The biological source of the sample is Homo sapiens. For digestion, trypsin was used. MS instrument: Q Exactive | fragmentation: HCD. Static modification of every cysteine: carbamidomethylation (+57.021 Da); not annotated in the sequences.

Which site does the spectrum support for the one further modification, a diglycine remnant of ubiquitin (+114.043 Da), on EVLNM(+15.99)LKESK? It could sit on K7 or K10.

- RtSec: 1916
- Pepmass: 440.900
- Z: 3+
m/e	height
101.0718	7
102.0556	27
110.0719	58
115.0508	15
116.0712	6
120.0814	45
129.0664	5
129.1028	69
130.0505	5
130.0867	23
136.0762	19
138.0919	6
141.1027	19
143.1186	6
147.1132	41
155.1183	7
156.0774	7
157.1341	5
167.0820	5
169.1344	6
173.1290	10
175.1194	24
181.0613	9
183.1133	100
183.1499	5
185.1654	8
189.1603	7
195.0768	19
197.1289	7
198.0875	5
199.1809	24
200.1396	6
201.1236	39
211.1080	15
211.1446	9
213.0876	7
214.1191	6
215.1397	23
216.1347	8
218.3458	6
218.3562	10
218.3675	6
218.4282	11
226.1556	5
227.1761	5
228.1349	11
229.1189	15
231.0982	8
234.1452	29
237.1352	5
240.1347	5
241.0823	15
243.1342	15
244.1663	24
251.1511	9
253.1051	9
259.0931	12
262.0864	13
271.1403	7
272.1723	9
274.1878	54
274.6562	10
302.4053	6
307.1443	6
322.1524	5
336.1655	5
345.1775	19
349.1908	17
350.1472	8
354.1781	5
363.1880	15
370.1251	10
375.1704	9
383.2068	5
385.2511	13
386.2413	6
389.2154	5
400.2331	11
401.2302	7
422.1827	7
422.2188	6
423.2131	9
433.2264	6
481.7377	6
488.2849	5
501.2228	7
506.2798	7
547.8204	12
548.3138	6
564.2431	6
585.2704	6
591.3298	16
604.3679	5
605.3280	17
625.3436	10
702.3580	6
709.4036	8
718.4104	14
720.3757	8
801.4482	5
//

The modification is on K7: EVLNM(+15.99)LK(+114.04)ESK. Judged by y1+ at 147.1132, y2+ at 234.1452 and y3+ at 363.1880, the fit is to K7 and not to K10.

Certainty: firm
Peak identities: 147.1132 (y1+) | 234.1452 (y2+) | 363.1880 (y3+) | 605.3280 (y4+) | 718.4104 (y5+) | 433.2264 (y6++) | 229.1189 (b2+) | 129.1028 (y1-H2O+) | 130.0867 (y1-NH3+) | 216.1347 (y2-H2O+) | 345.1775 (y3-H2O+) | 801.4482 (y6-CH4SO+) | 401.2302 (y6-CH4SO++) | 481.7377 (y7-NH3++) | 211.1080 (b2-H2O+) | 585.2704 (b5-H2O+) | 102.0556 (a1+) | 201.1236 (a2+) | 375.1704 (internal-LNM(+15.99))